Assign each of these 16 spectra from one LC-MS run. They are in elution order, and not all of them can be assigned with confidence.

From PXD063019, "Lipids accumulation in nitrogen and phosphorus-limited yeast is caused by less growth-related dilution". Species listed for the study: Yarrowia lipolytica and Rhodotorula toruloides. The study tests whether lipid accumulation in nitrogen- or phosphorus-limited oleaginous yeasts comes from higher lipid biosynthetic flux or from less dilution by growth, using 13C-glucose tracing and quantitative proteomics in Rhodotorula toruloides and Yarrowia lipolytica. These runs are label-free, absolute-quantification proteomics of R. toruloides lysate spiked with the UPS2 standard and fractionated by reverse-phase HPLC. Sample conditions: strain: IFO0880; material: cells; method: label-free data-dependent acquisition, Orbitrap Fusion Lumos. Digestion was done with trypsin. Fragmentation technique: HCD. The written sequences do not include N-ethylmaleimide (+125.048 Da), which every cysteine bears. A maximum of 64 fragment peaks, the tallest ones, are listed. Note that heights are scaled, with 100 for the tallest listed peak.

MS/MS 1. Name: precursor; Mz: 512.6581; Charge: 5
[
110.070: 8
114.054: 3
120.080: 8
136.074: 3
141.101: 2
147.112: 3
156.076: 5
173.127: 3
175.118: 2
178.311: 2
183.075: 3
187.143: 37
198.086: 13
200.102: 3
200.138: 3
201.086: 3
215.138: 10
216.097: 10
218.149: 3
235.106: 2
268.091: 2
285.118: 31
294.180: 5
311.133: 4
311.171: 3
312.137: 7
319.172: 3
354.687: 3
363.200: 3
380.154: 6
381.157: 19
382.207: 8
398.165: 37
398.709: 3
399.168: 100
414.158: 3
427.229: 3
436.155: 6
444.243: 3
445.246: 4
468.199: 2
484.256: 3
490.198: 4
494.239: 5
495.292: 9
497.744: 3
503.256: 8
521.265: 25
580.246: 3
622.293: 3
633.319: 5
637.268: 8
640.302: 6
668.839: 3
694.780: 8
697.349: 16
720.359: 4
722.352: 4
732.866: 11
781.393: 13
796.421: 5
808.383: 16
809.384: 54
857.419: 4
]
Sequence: LTHSNSLSSAPAGATGLHHSNSLGSR
How sure: 0.90
Calculated monoisotopic mass: 2558.2586 Da
Matched intensity: 26%
Order not fixed by the main ion series: L1-T2, H3-S6, L7-A10, A14-L17, S20-L23, G24-S25
Labelled peaks: 110.07 is immonium H; 175.12 is y1; 187.14 is a2; 200.10 is AGA internal; 215.14 is b2; 312.14 is b6-NH3++; 319.17 is y3; 497.74 is y9++; 521.27 is y16+++; 622.29 is b6-H2O; 640.30 is b6; 668.84 is y13++; 697.35 is y14++; 720.36 is y7; 732.87 is y15++; 781.39 is y16++; 857.42 is y8

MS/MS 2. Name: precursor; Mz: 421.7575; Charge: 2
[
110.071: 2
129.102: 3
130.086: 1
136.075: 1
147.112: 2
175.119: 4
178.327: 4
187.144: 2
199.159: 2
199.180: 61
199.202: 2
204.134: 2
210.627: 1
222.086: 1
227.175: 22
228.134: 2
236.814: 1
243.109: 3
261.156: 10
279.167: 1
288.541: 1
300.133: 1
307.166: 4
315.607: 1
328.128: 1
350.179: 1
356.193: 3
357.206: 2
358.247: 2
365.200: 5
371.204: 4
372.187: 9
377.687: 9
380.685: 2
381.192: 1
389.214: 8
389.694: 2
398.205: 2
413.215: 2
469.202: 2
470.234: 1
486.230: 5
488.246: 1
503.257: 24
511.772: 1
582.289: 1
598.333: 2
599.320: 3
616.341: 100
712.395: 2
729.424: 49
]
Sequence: ILLNQGGK
How sure: 0.50
Alternative assignments: ILINQGGK (prob. 0.50)
Mass alone cannot separate the I and L versions.
Labelled peaks, assuming the first: 129.10 is y1-H2O; 130.09 is y1-NH3; 147.11 is y1; 199.18 is a2; 204.13 is y2; 227.18 is b2; 228.13 is LN internal; 243.11 is NQ internal; 261.16 is y3; 356.19 is LNQ internal; 371.20 is y4-H2O; 372.19 is y4-NH3; 389.21 is y4; 413.22 is LNQG internal; 486.23 is y5-NH3; 503.26 is y5; 599.32 is y6-NH3; 616.34 is y6; 712.40 is y7-NH3; 729.42 is y7

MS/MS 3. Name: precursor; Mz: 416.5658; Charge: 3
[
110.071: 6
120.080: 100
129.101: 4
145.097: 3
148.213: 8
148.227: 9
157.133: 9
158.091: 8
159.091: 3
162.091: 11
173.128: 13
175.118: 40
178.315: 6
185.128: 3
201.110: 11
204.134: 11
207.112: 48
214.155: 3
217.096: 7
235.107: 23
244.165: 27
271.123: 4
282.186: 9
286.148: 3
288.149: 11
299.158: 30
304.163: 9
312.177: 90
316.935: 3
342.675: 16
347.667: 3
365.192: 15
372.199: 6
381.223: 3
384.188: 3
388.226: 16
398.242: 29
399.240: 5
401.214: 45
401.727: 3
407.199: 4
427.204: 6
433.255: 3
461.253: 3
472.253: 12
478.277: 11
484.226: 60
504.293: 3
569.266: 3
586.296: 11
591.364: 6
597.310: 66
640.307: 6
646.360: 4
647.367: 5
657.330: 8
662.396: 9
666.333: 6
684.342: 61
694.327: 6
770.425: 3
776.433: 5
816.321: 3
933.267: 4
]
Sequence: LNHLLANAPER
How sure: 0.99
Calculated monoisotopic mass: 1246.6782 Da
Matched intensity: 23%
Order not fixed by the main ion series: L1-H3
Labelled peaks: 110.07 is immonium H; 158.09 is y1-NH3; 175.12 is y1; 201.11 is y3++; 286.15 is y2-H2O; 304.16 is y2; 365.19 is b3; 384.19 is y3-NH3; 401.21 is y3; 433.26 is y8-H2O++; 461.25 is b4-NH3; 472.25 is y4; 478.28 is b4; 569.27 is y5-NH3; 586.30 is y5; 591.36 is b5; 640.31 is y6-NH3; 657.33 is y6; 662.40 is b6; 770.43 is y7; 776.43 is b7

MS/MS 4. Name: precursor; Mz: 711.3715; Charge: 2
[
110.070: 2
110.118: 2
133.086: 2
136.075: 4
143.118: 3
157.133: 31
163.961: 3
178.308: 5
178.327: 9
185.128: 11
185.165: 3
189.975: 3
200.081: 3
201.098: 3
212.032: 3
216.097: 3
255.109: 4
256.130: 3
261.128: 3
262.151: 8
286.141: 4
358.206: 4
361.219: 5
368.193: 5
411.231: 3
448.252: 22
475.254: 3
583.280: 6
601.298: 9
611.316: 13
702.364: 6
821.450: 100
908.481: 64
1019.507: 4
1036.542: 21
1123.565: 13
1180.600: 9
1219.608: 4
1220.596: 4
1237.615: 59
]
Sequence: ALGGSQSPLYSVSR
How sure: 0.99
Calculated monoisotopic mass: 1420.7310 Da
Matched intensity: 87%
Order not fixed by the main ion series: A1-L2, P8-L9, S13-R14
Labelled peaks: 136.08 is immonium Y; 157.13 is a2; 185.13 is b2; 216.10 is SQ internal; 262.15 is y2; 361.22 is y3; 368.19 is b5-H2O; 411.23 is y7++; 448.25 is y4; 583.28 is b7-H2O; 601.30 is b7; 611.32 is y5; 702.36 is precursor-H2O++; 821.45 is y7; 908.48 is y8; 1019.51 is y9-NH3; 1036.54 is y9; 1123.57 is y10; 1180.60 is y11; 1219.61 is y12-H2O; 1220.60 is y12-NH3; 1237.62 is y12

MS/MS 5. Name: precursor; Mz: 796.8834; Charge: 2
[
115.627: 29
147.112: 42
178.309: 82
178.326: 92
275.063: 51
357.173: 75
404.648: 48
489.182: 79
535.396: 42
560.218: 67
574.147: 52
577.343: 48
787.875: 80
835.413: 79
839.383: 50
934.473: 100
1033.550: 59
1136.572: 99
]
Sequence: CPYAVVGTATTEQK
How sure: 0.90
Calculated monoisotopic mass: 1591.7552 Da
Matched intensity: 43%
Order not fixed by the main ion series: C1-Y3, G7-Q13
Labelled peaks: 147.11 is y1; 489.18 is b3; 560.22 is b4; 787.88 is precursor-H2O++; 835.41 is y8; 934.47 is y9; 1033.55 is y10

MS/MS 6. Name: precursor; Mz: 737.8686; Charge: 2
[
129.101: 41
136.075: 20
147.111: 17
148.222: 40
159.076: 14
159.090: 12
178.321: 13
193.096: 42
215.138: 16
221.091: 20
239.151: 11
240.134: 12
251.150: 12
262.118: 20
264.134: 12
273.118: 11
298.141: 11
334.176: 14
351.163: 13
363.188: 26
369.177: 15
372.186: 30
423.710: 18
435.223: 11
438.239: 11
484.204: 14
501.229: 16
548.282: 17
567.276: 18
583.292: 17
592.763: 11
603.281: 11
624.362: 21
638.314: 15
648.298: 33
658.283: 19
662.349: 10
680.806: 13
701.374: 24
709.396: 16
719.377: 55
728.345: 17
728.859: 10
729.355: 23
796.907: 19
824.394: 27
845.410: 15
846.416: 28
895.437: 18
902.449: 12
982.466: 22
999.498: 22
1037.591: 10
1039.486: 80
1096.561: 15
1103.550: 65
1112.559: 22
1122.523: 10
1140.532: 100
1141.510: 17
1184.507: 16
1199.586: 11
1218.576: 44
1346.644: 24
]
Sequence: KQDPTGWWISEK
How sure: 0.98
Calculated monoisotopic mass: 1473.7252 Da
Matched intensity: 26%
Order not fixed by the main ion series: P4-W7, W8-I9
Labelled peaks: 129.10 is y1-H2O; 147.11 is y1; 159.09 is immonium W; 239.15 is b2-H2O; 240.13 is b2-NH3; 363.19 is y3; 372.19 is b3; 662.35 is y5; 728.86 is precursor-H2O++; 729.36 is precursor-NH3++; 1103.55 is y9; 1112.56 is b9; 1199.59 is b10; 1218.58 is y10; 1346.64 is y11
Likely co-fragmented peptide: GYITGSAWAEYQK [z=2] - 221.09 is b2; 334.18 is b3; 435.22 is b4; 567.28 is y4; 638.31 is y5; 824.39 is y6; 982.47 is y8; 1039.49 is y9; 1140.53 is y10

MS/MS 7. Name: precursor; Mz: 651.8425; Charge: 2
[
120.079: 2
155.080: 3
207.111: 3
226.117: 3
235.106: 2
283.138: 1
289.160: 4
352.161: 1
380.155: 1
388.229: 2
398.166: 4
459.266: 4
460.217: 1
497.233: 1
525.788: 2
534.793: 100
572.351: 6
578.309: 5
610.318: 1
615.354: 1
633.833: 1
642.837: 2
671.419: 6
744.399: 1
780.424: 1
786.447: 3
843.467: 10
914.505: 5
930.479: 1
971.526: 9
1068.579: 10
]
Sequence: FSPGAGDVLAVGGR
How sure: 0.99
Calculated monoisotopic mass: 1301.6728 Da
Matched intensity: 95%
Order not fixed by the main ion series: G12-R14
Labelled peaks: 120.08 is immonium F; 155.08 is PG internal; 207.11 is a2; 226.12 is PGA internal; 235.11 is b2; 283.14 is PGAG internal; 289.16 is y3; 388.23 is y4; 398.17 is PGAGD internal; 459.27 is y5; 460.22 is b5; 497.23 is PGAGDV internal; 525.79 is y12-H2O++; 534.79 is y12++; 572.35 is y6; 578.31 is y13++; 642.84 is precursor-H2O++; 671.42 is y7; 786.45 is y8; 843.47 is y9; 914.51 is y10; 971.53 is y11; 1068.58 is y12

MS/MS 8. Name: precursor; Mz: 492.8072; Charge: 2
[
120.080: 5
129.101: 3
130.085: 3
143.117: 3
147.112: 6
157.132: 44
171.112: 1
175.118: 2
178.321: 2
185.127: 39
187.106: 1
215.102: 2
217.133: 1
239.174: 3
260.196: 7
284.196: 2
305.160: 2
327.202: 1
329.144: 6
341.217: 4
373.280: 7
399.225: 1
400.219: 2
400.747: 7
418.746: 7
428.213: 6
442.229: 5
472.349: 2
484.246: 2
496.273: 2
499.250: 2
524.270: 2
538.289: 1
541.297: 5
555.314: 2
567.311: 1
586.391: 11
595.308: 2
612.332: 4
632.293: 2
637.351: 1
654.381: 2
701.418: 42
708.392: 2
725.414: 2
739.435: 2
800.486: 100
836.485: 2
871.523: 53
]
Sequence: LAVDNVILK
How sure: 0.99
Calculated monoisotopic mass: 983.6015 Da
Matched intensity: 87%
Order not fixed by the main ion series: none
Labelled peaks: 129.10 is y1-H2O; 130.09 is y1-NH3; 143.12 is AV-CO internal; 147.11 is y1; 157.13 is a2; 171.11 is AV internal; 185.13 is b2; 187.11 is VD-CO internal; 215.10 is VD internal; 260.20 is y2; 284.20 is b3; 327.20 is NVI internal; 329.14 is VDN internal; 373.28 is y3; 399.23 is b4; 400.75 is y7++; 428.21 is VDNV internal; 442.23 is DNVI internal; 472.35 is y4; 586.39 is y5; 595.31 is b6-NH3; 612.33 is b6; 701.42 is y6; 708.39 is b7-NH3; 725.41 is b7; 800.49 is y7; 871.52 is y8

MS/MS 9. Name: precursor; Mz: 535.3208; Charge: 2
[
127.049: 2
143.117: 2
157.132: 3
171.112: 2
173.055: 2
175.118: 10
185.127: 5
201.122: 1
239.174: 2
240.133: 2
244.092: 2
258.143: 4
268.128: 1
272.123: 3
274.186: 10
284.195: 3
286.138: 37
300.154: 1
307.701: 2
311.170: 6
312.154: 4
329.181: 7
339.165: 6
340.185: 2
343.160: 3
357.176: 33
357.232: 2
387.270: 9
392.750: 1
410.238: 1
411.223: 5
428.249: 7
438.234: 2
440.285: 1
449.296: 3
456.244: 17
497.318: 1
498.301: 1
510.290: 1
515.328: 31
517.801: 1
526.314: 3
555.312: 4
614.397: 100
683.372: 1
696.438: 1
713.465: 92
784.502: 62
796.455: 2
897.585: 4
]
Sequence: GDLAVVQLVR
How sure: 0.99
Calculated monoisotopic mass: 1068.6291 Da
Matched intensity: 93%
Order not fixed by the main ion series: G1-D2
Labelled peaks: 143.12 is AV-CO internal; 157.13 is LA-CO internal; 171.11 is AV internal; 173.06 is b2; 175.12 is y1; 185.13 is LA internal; 258.14 is a3; 268.13 is b3-H2O; 274.19 is y2; 284.20 is LAV internal; 286.14 is b3; 300.15 is DLA internal; 307.70 is y5++; 329.18 is a4; 339.17 is b4-H2O; 357.18 is b4; 357.23 is y6++; 387.27 is y3; 392.75 is y7++; 428.25 is a5; 438.23 is b5-H2O; 440.29 is VVQL internal; 449.30 is y8++; 456.24 is b5; 497.32 is y4-H2O; 498.30 is y4-NH3; 515.33 is y4; 526.31 is precursor-H2O++; 555.31 is b6; 614.40 is y5; 683.37 is b7; 696.44 is y6-NH3; 713.47 is y6; 784.50 is y7; 796.46 is b8; 897.59 is y8

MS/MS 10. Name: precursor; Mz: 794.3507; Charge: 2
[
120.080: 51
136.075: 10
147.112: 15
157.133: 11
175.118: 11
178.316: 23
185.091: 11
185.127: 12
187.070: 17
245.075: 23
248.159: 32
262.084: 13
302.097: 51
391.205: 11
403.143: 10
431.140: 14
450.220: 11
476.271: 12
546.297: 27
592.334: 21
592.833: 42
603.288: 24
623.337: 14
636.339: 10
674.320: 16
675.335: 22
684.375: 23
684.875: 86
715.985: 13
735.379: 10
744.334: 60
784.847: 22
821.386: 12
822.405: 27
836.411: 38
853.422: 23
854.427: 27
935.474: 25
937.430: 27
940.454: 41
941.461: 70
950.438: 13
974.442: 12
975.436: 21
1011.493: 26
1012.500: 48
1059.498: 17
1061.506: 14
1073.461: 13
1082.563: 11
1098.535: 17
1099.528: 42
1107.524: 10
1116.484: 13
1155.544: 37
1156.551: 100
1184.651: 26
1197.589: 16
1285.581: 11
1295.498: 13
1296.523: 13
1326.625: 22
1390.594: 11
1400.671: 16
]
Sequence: NM[Oxidation]EDFVTWVDTSK
How sure: 0.90
Calculated monoisotopic mass: 1586.6923 Da
Matched intensity: 14%
Order not fixed by the main ion series: N1-M2, W8-V9, D10-S12
Labelled peaks: 120.08 is immonium F; 147.11 is y1; 262.08 is b2; 450.22 is y4; 735.38 is y6; 836.41 is y7; 935.47 is y8; 1082.56 is y9; 1197.59 is y10; 1326.63 is y11

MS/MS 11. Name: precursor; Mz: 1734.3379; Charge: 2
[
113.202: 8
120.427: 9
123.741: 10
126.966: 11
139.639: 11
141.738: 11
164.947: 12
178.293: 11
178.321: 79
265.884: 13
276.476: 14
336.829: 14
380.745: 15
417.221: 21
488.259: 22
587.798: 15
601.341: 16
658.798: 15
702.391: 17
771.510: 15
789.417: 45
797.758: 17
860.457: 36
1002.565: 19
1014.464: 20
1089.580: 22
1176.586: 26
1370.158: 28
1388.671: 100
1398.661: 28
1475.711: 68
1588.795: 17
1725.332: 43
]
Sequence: QSLAASNGGPMPTSPAPDSLLSPDSSAAASTLANQR
How sure: 0.90
Calculated monoisotopic mass: 3466.6634 Da
Matched intensity: 63%
Order not fixed by the main ion series: Q1-N7, G9-M11, P12-L20, P23-D24, S26-A28, N34-R36
Labelled peaks: 417.22 is y3; 488.26 is y4; 601.34 is y5; 702.39 is y6; 789.42 is y7; 860.46 is y8; 1014.46 is b11; 1089.58 is y11; 1176.59 is y12; 1370.16 is y28++; 1388.67 is y14; 1398.66 is y29++; 1475.71 is y15; 1588.80 is y16; 1725.33 is precursor-H2O++

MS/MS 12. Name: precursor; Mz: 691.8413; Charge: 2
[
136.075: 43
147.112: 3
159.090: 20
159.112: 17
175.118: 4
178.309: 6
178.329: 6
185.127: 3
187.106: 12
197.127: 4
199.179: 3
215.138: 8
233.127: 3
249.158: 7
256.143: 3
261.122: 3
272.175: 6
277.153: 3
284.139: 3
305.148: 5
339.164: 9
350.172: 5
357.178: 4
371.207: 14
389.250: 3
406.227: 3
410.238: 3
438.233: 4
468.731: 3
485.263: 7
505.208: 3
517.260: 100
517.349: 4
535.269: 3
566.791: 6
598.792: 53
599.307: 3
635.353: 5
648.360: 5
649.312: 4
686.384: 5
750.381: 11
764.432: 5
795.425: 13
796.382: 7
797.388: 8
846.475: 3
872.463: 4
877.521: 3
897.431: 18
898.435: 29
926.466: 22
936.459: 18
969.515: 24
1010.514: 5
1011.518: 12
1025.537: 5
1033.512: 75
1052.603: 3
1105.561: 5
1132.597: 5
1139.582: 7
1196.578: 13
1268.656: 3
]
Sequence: SVYPWDM[Oxidation]VLTR
How sure: 0.99
Calculated monoisotopic mass: 1381.6700 Da
Matched intensity: 64%
Order not fixed by the main ion series: S1-V2, M7-V8, L9-T10
Labelled peaks: 136.08 is immonium Y; 159.09 is immonium W; 159.11 is a2; 175.12 is y1; 187.11 is b2; 197.13 is LT-H2O internal; 215.14 is LT internal; 233.13 is YP-CO internal; 256.14 is PW-CO internal; 261.12 is YP internal; 284.14 is PW internal; 350.17 is b3; 389.25 is y3; 468.73 is y7++; 485.26 is y8-CH4SO++; 517.26 is y8++; 566.79 is y9-CH4SO++; 598.79 is y9++; 635.35 is y5; 686.38 is y6-CH4SO; 750.38 is y6; 872.46 is y7-CH4SO; 936.46 is y7; 969.52 is y8-CH4SO; 1033.51 is y8; 1196.58 is y9

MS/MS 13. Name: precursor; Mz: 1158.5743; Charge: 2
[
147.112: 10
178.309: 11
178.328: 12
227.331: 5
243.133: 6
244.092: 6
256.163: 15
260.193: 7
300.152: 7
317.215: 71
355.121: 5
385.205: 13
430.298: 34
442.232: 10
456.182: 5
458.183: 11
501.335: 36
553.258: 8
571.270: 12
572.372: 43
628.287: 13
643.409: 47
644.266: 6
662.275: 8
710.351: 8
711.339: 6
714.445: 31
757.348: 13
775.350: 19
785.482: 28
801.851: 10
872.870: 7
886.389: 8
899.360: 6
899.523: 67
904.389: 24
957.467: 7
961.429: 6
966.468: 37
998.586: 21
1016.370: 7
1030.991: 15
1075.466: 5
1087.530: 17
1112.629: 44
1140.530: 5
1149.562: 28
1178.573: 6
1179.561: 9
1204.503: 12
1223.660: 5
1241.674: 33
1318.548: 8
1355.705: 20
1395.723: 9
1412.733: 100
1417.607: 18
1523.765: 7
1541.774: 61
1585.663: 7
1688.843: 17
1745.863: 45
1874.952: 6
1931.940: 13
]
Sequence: AALEGEGFEGNENVNAAAAAIGLK
How sure: 0.99
Calculated monoisotopic mass: 2315.1394 Da
Matched intensity: 89%
Order not fixed by the main ion series: none
Labelled peaks: 147.11 is y1; 243.13 is LE internal; 244.09 is NE internal; 256.16 is b3; 260.19 is y2; 300.15 is LEG internal; 317.22 is y3; 385.21 is b4; 430.30 is y4; 442.23 is b5; 501.34 is y5; 553.26 is b6-H2O; 571.27 is b6; 572.37 is y6; 628.29 is b7; 643.41 is y7; 714.45 is y8; 757.35 is b8-H2O; 775.35 is b8; 785.48 is y9; 886.39 is b9-H2O; 899.52 is y10; 904.39 is b9; 957.47 is y20-H2O++; 961.43 is b10; 966.47 is y20++; 998.59 is y11; 1030.99 is y21++; 1075.47 is b11; 1087.53 is y22++; 1112.63 is y12; 1149.56 is precursor-H2O++; 1204.50 is b12; 1223.66 is y13-H2O; 1241.67 is y13; 1318.55 is b13; 1355.71 is y14; 1395.72 is y15-NH3; 1412.73 is y15; 1417.61 is b14; 1523.77 is y16-H2O; 1541.77 is y16; 1585.66 is b16-NH3; 1688.84 is y17; 1745.86 is y18; 1931.94 is y20

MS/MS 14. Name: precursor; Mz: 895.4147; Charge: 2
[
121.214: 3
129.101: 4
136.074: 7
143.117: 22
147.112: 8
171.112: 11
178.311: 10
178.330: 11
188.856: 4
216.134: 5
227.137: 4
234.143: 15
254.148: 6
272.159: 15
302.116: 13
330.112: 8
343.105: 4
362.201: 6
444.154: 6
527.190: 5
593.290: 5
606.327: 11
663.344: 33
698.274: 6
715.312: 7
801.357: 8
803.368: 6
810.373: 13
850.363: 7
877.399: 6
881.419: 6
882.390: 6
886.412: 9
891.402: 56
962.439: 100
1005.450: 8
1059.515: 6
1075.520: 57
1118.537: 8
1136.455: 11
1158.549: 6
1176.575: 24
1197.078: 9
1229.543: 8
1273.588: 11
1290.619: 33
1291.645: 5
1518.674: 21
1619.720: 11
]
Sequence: GITCNTLACGPFQSK
How sure: 0.99
Calculated monoisotopic mass: 1788.8175 Da
Matched intensity: 81%
Order not fixed by the main ion series: G1-I2, P11-F12
Labelled peaks: 129.10 is y1-H2O; 143.12 is a2; 147.11 is y1; 171.11 is b2; 216.13 is y2-H2O; 234.14 is y2; 254.15 is b3-H2O; 272.16 is b3; 302.12 is TC-CO internal; 330.11 is TC internal; 343.11 is CN internal; 362.20 is y3; 444.15 is TCN internal; 606.33 is y5; 663.34 is y6; 698.27 is b6-NH3; 715.31 is b6; 801.36 is y13-H2O++; 810.37 is y13++; 881.42 is b8-H2O; 882.39 is b8-NH3; 886.41 is precursor-H2O++; 891.40 is y7; 962.44 is y8; 1075.52 is y9; 1158.55 is y10-H2O; 1176.58 is y10; 1273.59 is y11-NH3; 1290.62 is y11; 1518.67 is y12; 1619.72 is y13

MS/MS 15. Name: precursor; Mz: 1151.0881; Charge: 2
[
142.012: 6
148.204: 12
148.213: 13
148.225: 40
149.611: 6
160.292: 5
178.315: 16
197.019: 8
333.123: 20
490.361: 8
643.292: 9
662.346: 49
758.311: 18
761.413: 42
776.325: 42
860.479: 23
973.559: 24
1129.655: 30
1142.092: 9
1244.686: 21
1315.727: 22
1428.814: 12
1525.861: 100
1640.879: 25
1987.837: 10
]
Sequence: M[Oxidation]GQGGTLDPLADGVLVVGTNAATK
How sure: 0.90
Calculated monoisotopic mass: 2300.1682 Da
Matched intensity: 78%
Order not fixed by the main ion series: M1-Q3, G4-L7, G13-V14, G18-K24
Labelled peaks: 333.12 is b3; 643.29 is b7-H2O; 662.35 is y7; 758.31 is b8-H2O; 761.41 is y8; 776.33 is b8; 860.48 is y9; 973.56 is y10; 1129.66 is y12; 1142.09 is precursor-H2O++; 1244.69 is y13; 1315.73 is y14; 1428.81 is y15; 1525.86 is y16; 1640.88 is y17

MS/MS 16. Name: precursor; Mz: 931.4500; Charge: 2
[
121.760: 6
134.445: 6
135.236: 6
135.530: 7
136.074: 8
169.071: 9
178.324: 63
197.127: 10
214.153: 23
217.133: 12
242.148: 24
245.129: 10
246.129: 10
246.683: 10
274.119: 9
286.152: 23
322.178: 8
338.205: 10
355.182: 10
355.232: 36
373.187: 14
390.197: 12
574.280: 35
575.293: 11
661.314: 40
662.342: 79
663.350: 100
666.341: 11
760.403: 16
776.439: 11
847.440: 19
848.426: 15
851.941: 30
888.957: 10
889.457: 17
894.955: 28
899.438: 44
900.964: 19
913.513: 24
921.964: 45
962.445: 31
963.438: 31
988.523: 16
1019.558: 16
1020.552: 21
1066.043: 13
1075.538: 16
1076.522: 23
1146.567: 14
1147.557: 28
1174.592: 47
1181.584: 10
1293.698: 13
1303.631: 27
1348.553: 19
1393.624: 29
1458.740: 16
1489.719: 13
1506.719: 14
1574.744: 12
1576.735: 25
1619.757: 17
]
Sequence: VWSWEGEVEGLTVADGK
How sure: 0.90
Calculated monoisotopic mass: 1860.8894 Da
Matched intensity: 15%
Order not fixed by the main ion series: V1-W2, G6-E7, E9-V13, A14-K17
Labelled peaks: 286.15 is b2; 355.18 is b3-H2O; 373.19 is b3; 390.20 is y4; 889.46 is y9; 988.52 is y10; 1174.59 is y12; 1303.63 is y13; 1489.72 is y14; 1576.74 is y15